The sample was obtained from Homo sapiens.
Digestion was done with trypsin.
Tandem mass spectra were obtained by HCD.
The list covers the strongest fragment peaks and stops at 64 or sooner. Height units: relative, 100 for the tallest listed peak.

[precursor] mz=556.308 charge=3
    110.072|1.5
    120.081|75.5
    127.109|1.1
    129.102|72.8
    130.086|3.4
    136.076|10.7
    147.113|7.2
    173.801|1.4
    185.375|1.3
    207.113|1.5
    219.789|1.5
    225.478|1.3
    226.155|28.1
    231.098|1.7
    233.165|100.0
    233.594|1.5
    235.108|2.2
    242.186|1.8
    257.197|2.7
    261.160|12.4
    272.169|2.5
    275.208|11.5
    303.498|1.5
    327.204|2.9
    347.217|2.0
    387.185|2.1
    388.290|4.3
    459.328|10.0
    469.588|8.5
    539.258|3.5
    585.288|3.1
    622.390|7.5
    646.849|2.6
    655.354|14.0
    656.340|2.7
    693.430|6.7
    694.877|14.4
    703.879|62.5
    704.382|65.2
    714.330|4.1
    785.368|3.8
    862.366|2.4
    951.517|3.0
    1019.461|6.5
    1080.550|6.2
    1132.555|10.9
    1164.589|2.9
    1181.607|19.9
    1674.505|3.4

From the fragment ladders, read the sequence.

The precursor ion (m/z 556.308, charge 3+) has a neutral mass of 1665.902 Da.

From a start of water plus a proton (19.018), the y ions read from the C-terminal end:
y1 147.113: +128.095 = K
y2 275.208: +128.095 = K
y3 388.290: +113.082 = L/I
y4 459.328: +71.038 = A
y5 622.390: +163.062 = Y
y6 693.430: +71.040 = A
y8 951.517: +258.087 = a mass that would fit E + E
y9 1080.550: +129.033 = E
y10 1181.607: +101.057 = T
Gap between the last y ion and the whole peptide (MH+): 485.30 = an unresolved gap

These steps get as far as (485.30 Da)TE(258.087 Da)AYALKK, leaving the gaps open. L is written for L/I.

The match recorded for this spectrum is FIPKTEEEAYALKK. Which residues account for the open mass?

Gap 485.30 -> FIPK (485.300)
Gap 258.087 -> EE (258.085)
The whole peptide comes to 1665.898 Da, against 1665.902 measured.

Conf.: 0.99
Ions assigned:
| m/z | ion |
|---|---|
| 120.081 | immonium F |
| 129.102 | y1-18 |
| 130.086 | y1-17 |
| 136.076 | immonium Y |
| 147.113 | y1 |
| 207.113 | int. AY-28 |
| 226.155 | int. PK |
| 231.098 | int. TE |
| 233.165 | a2 |
| 235.108 | int. AY |
| 242.186 | int. LK |
| 257.197 | y2-18 |
| 261.160 | b2 |
| 275.208 | y2 |
| 327.204 | int. PKT |
| 347.217 | y6^2 |
| 388.290 | y3 |
| 459.328 | y4 |
| 469.588 | y12^3 |
| 585.288 | int. PKTEE |
| 622.390 | y5 |
| 646.849 | y11-17^2 |
| 655.354 | y11^2 |
| 693.430 | y6 |
| 694.877 | y12-18^2 |
| 703.879 | y12^2 |
| 704.382 | y12^2 iso1 |
| 714.330 | int. PKTEEE |
| 951.517 | y8 |
| 1080.550 | y9 |
| 1164.589 | y10-17 |
| 1181.607 | y10 |